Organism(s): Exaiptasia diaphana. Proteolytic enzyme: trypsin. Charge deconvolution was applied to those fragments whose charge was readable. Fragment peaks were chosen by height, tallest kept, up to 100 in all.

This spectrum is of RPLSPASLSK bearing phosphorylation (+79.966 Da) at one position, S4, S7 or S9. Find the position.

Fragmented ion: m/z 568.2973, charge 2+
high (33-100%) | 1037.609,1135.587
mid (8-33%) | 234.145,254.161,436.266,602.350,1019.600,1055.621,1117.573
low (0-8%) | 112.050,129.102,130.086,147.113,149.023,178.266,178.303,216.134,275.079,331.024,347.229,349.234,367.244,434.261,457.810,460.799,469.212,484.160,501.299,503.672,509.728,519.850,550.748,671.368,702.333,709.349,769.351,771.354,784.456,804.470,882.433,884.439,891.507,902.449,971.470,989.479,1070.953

The evidence from y4+ at 434.261, y6+ at 602.350 and b6+ at 702.333 fits S4 and not S7. Placement on S4 fits y2+ at 234.145, y4+ at 434.261 and y6+ at 602.350; placement on S9 does not. The peptide is RPLS(ph)PASLSK, with the modification on S4.

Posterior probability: 0.99
Marked peaks:
mz,ion
129.10,y1-H2O+
130.09,y1-NH3+
147.11,y1+
216.13,y2-H2O+
234.15,y2+
254.16,b2+
347.23,y3+
349.23,b3-H2O+
367.24,b3+
434.26,y4+
436.27,b4-H3PO4+
602.35,y6+
671.37,y7-H3PO4+
702.33,b6+
769.35,y7+
771.35,b7-H2O+
784.46,y8-H3PO4+
804.47,b8-H3PO4+
882.43,y8+
884.44,b8-H2O+
891.51,b9-H3PO4+
902.45,b8+
971.47,b9-H2O+
989.48,b9+
1135.59,p+